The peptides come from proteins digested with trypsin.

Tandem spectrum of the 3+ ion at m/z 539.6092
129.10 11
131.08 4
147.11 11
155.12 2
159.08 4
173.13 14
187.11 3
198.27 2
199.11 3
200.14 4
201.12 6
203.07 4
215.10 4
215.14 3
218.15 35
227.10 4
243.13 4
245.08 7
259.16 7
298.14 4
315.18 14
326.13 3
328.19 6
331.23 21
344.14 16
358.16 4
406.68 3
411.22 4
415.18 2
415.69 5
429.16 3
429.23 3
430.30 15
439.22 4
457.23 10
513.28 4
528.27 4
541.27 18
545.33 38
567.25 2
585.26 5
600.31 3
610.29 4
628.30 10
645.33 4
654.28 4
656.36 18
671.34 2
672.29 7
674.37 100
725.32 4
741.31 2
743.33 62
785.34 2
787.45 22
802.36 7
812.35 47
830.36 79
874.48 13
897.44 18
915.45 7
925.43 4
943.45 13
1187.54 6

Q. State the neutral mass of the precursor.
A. Neutral mass = 3 × (m/z − 1.00728) = 1615.806 Da.

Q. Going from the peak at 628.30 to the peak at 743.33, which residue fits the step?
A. With a residue mass of 115.03, aspartate (D) matches the gap of 115.03.

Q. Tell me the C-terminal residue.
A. Lysine, symbol K.

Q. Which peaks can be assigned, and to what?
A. 147.11: y1 +K, 218.15: y2 +A, 331.23: y3 +I, 430.30: y4 +V, 545.33: y5 +D, 674.37: y6 +E, 787.45: y7 +L, 874.48: y8 +S, 159.08: b2 +AS, 315.18: b3 +R, 541.27: b5 +PE, 628.30: b6 +S, 743.33: b7 +D, 830.36: b8 +S, 415.69: b8 2+, 943.45: b9 +L, 129.10: y1-H2O, 200.14: y2-H2O, 201.12: y2-NH3, 656.36: y6-H2O, 429.23: y8-NH3 2+, 610.29: b6-H2O, 725.32: b7-H2O, 812.35: b8-H2O, 406.68: b8-H2O 2+, 925.43: b9-H2O, 585.26: b11-H2O 2+, 131.08: a2, 513.28: a5, 600.31: a6, 915.45: a9, 187.11: internal-DV-CO, 199.11: internal-PE-CO, 203.07: internal-SD, 215.10: internal-DV, 215.14: internal-LE-CO, 227.10: internal-PE, 243.13: internal-LE, 245.08: internal-ED, 326.13: internal-EDV-H2O, 328.19: internal-DVI, 344.14: internal-EDV, 358.16: internal-LED, 429.16: internal-PESD, 457.23: internal-LEDV

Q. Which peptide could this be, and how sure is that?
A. ASRPESDSLEDVIAK
Confidence in the match: very strong, 99%